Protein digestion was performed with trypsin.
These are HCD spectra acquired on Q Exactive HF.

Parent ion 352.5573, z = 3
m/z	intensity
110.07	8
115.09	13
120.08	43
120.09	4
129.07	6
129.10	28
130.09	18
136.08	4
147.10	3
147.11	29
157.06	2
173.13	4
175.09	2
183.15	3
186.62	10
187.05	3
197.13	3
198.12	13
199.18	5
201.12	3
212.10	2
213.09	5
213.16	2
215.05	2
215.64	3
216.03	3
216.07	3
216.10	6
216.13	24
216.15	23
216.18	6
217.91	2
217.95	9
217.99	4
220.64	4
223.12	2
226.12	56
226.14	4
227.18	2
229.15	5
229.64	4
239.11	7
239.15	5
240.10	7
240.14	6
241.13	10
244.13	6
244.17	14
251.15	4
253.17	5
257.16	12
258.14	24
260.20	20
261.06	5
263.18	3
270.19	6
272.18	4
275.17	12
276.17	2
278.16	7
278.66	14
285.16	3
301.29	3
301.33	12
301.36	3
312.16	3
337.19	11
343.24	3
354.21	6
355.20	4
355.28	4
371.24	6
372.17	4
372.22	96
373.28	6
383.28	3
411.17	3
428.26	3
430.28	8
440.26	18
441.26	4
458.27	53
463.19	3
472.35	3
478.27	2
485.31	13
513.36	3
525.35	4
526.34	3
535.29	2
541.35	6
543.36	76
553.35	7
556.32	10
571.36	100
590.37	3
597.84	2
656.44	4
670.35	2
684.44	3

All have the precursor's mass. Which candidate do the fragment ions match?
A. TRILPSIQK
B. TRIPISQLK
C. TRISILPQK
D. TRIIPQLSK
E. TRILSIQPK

C
Matched b and y ions per candidate: 3 for A, 3 for B, 10 for C, 2 for D and 8 for E.

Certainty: 99%
Fragment ions: y(1)-18 129.10; y(1)-17 130.09; y(1) 147.11; y(3)^2 186.62; b(4)-18^2 220.64; y(6)^3 229.15; b(4)^2 229.64; b(2)-17 241.13; y(2)-18 257.16; y(2)-17 258.14; y(2) 275.17; a(3) 343.24; b(3)-17 354.21; y(3)-17 355.20; b(3) 371.24; y(3) 372.22; a(4) 430.28; b(4)-18 440.26; b(4) 458.27; y(4) 485.31; a(5) 543.36; b(5)-18 553.35; b(5) 571.36; a(6) 656.44; b(6) 684.44